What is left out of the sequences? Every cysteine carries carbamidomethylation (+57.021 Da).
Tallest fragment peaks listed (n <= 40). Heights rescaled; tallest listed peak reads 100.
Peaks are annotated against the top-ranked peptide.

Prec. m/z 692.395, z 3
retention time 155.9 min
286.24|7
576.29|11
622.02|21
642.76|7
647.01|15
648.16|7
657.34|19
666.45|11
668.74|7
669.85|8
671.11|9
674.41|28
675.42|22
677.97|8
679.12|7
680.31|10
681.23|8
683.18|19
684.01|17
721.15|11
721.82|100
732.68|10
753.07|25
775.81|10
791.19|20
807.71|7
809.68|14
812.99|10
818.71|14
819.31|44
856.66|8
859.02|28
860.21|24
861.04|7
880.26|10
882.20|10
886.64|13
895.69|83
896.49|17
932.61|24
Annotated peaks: 286.24 (b2); 647.01 (y10++); 657.34 (b11++); 666.45 (b6-H2O); 753.07 (y12++); 809.68 (y13++); 895.69 (y15++)
Rank 1: VWATLLVRPEFLFDIQK
ID confidence: 90%
Mods: none | Theoretical neutral mass: 2074.1615 Da | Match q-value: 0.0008 | Residues the ladder does not order: V1-W2, A3-T4, L6-V7, R8-F11, L12-K17

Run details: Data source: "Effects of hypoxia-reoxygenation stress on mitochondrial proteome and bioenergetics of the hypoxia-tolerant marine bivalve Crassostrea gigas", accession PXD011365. The origin of the sample is Magallana gigas. Conditions of this sample: material: gill mitochondria; extract: phosphoprotein-enriched mitochondrial proteins. Proteolysis: trypsin. Peptides were fragmented with CID. MS2 resolution: low (0.5 m/z tolerance).